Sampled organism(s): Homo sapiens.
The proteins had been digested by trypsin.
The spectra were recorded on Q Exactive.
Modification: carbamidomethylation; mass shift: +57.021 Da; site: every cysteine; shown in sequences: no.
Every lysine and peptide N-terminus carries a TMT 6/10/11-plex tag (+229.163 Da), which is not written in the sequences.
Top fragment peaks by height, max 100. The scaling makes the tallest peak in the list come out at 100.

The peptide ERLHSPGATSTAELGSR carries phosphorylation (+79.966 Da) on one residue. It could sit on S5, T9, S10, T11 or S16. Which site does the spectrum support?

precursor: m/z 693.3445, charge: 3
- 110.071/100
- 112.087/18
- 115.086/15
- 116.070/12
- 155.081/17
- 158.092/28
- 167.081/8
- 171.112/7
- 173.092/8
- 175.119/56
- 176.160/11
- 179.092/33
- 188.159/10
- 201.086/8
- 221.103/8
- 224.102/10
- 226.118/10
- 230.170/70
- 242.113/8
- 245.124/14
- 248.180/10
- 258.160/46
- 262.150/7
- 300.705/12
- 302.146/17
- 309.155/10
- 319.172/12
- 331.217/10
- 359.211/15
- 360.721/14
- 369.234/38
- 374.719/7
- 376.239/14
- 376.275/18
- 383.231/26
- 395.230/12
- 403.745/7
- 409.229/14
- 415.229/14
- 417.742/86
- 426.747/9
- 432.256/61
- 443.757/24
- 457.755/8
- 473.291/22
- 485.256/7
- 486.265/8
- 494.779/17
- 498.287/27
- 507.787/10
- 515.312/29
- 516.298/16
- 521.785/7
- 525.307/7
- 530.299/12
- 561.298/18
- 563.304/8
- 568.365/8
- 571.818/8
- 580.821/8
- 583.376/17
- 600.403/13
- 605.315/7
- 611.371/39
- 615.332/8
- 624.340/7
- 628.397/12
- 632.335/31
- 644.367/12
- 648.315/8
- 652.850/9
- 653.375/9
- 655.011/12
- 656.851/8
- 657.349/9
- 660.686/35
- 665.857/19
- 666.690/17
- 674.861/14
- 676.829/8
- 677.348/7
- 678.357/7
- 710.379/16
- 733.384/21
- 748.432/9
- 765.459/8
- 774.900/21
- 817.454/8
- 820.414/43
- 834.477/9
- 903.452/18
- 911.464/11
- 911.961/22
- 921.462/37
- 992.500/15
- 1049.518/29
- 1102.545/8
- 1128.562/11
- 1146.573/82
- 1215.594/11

Compatible with y9 at 921.462, y11 at 1049.518 and y12 at 1146.573: S5. Not compatible: T9. Ion evidence (y8 at 820.414, y9 at 921.462 and y12 at 1146.573) fits S5, not S10. Localization to S5 is in line with y8 at 820.414, y9 at 921.462 and y12 at 1146.573; localization to T11 is not. The peptide is ERLHS(ph)PGATSTAELGSR, with the modification on S5.

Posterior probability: 99%
Peak labels: 110.071 immonium H, 112.087 immonium R-NH3, 155.081 int PG, 158.092 y1-NH3, 171.112 int LG, 173.092 int AT, 175.119 y1, 201.086 int AE, 226.118 int PGA, 230.170 tag ion, 245.124 y2-NH3, 258.160 b2^2, 262.150 y2, 302.146 y3-NH3, 319.172 y3, 331.217 a1, 359.211 b1, 374.719 b4-NH3^2, 383.231 b4^2, 415.229 y4-NH3, 417.742 b5-H3PO4^2, 432.256 y4, 494.779 b7-H3PO4^2, 498.287 b2-NH3, 515.312 b2, 530.299 b8-H3PO4^2, 561.298 y5, 580.821 b9-H3PO4^2, 600.403 a3, 611.371 b3-NH3, 624.340 b10-H3PO4^2, 628.397 b3, 632.335 y6, 660.686 parent-H3PO4^3, 674.861 b11-H3PO4^2, 676.829 y14-H3PO4^2, 710.379 b12-H3PO4^2, 733.384 y7, 748.432 b4-NH3, 765.459 b4, 774.900 b13-H3PO4^2, 820.414 y8, 834.477 b5-H3PO4, 903.452 y9-H2O, 921.462 y9, 992.500 y10, 1049.518 y11, 1128.562 y12-H2O, 1146.573 y12, 1215.594 y13-H3PO4